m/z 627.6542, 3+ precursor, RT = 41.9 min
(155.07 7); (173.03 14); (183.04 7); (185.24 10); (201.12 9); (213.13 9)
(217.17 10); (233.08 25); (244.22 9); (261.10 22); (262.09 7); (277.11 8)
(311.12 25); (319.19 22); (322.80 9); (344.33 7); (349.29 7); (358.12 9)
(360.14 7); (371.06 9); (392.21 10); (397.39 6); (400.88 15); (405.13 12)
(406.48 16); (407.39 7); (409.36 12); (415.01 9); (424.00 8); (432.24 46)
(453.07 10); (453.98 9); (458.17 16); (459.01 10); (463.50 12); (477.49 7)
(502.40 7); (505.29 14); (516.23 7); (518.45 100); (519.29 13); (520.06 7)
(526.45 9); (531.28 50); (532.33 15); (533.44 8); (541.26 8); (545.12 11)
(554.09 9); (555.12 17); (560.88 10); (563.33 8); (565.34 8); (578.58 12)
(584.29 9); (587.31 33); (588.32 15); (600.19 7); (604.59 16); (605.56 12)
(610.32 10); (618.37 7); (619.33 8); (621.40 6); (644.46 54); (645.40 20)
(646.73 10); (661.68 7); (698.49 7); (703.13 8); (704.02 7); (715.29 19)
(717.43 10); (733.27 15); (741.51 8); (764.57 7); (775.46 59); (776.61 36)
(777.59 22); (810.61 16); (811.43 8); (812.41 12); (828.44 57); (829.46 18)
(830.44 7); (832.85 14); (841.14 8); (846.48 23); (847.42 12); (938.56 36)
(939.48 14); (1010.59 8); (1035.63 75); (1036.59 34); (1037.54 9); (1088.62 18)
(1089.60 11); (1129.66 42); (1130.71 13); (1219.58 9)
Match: EAQM[Oxidation]EKIPYMLVIGDK (0.99)
Molecular formula: C83H137N19O26S2 | Error: -0.8 ppm | Share of listed intensity explained: 52% | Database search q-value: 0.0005 | Source protein: Threonine--tRNA ligase (thrS, B8I1C9) | Position in protein: 592-607 | Residues whose order the peaks leave open: E1-A2, Q3-K6, D15-K16
Annotated peaks:
173.03: a2
183.04: b2-H2O
201.12: b2
319.19: y3
322.80: y6 2+
424.00: b7 2+
432.24: y4
458.17: b4-H2O
518.45: y9 2+
531.28: y5
532.33: y5 iso1
554.09: b9 2+
587.31: b5-H2O
588.32: b5-H2O iso1
610.32: b10-H2O 2+
619.33: b10 2+
644.46: y6
645.40: y6 iso1
733.27: b6
775.46: y7
776.61: y7 iso1
810.61: b14 2+
828.44: b7-H2O
841.14: y14 2+
846.48: b7
847.42: b7 iso1
938.56: y8
939.48: y8 iso1
1035.63: y9
1036.59: y9 iso1
1219.58: b10-H2O

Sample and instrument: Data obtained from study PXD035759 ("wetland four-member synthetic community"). Sample conditions: organism: Ruminiclostridium cellulolyticum + Desulfovibrio vulgaris + Methanospirillum hungatei + Methanosaeta concilii; strain: H10 + Hildenborough + JF-1 + GP6; material: cells (quad-culture cell pellet); medium: modified VM medium with 10 g/L cellulose. The peptides result from digestion with trypsin. Note that the data were acquired on LTQ Orbitrap Elite with HCD fragmentation. The fragment scans are low resolution (about ±0.5 m/z).